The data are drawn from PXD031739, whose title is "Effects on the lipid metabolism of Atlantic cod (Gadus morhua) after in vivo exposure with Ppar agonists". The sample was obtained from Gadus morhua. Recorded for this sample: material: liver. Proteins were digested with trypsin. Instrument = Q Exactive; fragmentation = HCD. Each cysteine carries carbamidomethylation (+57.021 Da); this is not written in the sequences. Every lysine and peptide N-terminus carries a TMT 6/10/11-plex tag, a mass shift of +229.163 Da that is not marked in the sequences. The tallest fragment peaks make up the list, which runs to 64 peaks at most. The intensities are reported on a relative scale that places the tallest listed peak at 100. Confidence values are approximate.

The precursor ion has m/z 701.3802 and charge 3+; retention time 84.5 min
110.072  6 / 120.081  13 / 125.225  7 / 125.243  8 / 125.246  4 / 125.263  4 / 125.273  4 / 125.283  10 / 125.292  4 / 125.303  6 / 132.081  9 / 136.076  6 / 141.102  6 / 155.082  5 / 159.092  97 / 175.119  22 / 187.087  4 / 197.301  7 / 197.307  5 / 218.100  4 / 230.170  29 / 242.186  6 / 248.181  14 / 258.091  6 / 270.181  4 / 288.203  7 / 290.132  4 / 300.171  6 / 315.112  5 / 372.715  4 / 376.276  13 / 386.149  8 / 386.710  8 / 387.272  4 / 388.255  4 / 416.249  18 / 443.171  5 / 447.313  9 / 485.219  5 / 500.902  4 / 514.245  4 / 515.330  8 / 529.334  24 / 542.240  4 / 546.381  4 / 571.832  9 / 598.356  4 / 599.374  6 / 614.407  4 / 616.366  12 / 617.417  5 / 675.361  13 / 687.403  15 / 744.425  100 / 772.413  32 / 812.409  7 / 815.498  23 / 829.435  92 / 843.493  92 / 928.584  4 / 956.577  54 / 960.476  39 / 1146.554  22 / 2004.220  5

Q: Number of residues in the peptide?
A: It contains 16 residues.

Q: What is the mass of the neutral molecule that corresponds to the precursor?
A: The neutral mass is 2101.119 Da, from (m/z − 1.00728) × 3.

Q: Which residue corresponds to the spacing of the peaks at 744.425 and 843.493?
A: The spacing comes out at 99.068. That corresponds to valine (V), residue mass 99.068.

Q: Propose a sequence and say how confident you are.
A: {"WISAGVIWMGPCQVIR": "very strong, 99%"}

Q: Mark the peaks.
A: 175.12: y1, 288.20: y2, 387.27: y3, 515.33: y4, 675.36: y5, 772.41: y6, 386.71: y6 2+, 829.44: y7, 960.48: y8, 1146.55: y9, 416.25: b1, 529.33: b2, 616.37: b3, 687.40: b4, 744.43: b5, 843.49: b6, 956.58: b7, 812.41: y7-NH3, 598.36: b3-H2O, 388.26: a1, 815.50: a6, 928.58: a7, 155.08: GP internal, 258.09: PC internal, 270.18: GVI internal, 300.17: IW internal, 315.11: GPC internal, 386.15: PCQ internal, 443.17: GPCQ internal, 485.22: PCQV internal, 159.09: imm. W, 230.17: intact tag